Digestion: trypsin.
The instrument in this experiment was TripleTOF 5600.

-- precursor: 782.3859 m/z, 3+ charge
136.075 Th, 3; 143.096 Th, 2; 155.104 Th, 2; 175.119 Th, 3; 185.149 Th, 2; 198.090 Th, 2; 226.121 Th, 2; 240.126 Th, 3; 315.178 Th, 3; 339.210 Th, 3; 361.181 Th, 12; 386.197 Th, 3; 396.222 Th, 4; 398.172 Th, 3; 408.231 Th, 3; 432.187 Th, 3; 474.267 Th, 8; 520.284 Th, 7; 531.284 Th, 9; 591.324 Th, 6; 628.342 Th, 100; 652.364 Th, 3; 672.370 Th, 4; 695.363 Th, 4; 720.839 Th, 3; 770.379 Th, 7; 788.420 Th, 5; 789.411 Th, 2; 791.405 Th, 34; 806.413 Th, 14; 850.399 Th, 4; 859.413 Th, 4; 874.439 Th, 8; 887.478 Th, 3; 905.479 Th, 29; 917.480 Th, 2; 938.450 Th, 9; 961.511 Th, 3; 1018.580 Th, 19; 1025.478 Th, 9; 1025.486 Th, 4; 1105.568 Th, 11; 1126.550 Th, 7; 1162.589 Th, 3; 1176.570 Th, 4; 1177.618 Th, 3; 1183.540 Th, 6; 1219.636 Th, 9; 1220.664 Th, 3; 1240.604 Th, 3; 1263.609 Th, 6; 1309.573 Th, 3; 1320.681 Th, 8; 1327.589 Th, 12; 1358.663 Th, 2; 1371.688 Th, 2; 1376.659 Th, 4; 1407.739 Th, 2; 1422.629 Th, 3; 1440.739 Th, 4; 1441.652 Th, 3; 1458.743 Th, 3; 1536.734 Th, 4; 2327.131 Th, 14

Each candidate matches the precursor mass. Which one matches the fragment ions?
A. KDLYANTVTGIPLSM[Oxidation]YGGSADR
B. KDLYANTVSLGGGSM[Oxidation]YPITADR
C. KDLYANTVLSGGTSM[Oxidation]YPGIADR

It is C, KDLYANTVLSGGTSM[Oxidation]YPGIADR. b and y ions that find a matching peak: 8 for A, 13 for B and 22 for C.

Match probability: 99%
Identified fragments: imm(Y) = 136.075, y1+ = 175.119, b2-H2O+ = 226.121, y3+ = 361.181, y4+ = 474.267, b4+ = 520.284, y5+ = 531.284, b5+ = 591.324, y6+ = 628.342, b14-H2O++ = 695.363, y14++ = 720.839, y15++ = 770.379, y7+ = 791.405, b7+ = 806.413, b16-H2O++ = 850.399, b16++ = 859.413, y8-CH4SO+ = 874.439, b8-H2O+ = 887.478, b8+ = 905.479, y8+ = 938.450, y9+ = 1025.478, b10+ = 1105.568, b11+ = 1162.589, y12-CH4SO+ = 1176.570, y11+ = 1183.540, b12+ = 1219.636, y13-H2O+ = 1309.573, b13+ = 1320.681, y13+ = 1327.589, b14+ = 1407.739, b15-H2O+ = 1536.734